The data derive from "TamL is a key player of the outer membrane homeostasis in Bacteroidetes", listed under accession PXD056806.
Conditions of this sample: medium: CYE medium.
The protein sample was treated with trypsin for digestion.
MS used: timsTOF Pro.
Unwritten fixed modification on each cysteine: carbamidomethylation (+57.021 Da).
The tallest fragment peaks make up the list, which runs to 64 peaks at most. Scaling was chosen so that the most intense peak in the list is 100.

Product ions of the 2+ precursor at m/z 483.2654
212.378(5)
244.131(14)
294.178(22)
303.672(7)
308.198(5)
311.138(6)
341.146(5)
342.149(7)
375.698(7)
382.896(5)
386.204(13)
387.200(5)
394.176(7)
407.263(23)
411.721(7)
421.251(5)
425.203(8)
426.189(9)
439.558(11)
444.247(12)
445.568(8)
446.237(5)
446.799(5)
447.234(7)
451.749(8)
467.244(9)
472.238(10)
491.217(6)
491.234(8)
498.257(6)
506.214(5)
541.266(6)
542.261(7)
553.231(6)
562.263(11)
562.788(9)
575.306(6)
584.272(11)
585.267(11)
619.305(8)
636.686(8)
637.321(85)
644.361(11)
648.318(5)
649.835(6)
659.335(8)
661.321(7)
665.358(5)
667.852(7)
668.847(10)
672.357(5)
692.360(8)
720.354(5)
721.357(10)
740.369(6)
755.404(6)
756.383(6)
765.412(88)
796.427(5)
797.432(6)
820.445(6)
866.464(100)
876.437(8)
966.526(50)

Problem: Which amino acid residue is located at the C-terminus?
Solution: K (lysine).

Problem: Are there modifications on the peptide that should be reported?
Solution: No, there is none to report.

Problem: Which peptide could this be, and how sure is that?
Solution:
* VTKDDIFK: 0.90

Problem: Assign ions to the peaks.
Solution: 244.131 [internal KD] | 294.178 [y2] | 407.263 [y3] | 444.247 [b4] | 472.238 [internal KDDI] | 491.217 [internal DDIF] | 541.266 [b5-H2O] | 619.305 [y5-H2O] | 637.321 [y5] | 644.361 [a6] | 672.357 [b6] | 765.412 [y6] | 866.464 [y7]

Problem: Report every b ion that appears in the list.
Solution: b4 and b6.

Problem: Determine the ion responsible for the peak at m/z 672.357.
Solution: Peak m/z 672.357 -> b6: the first 6 residues (VTKDDI), charge 1+.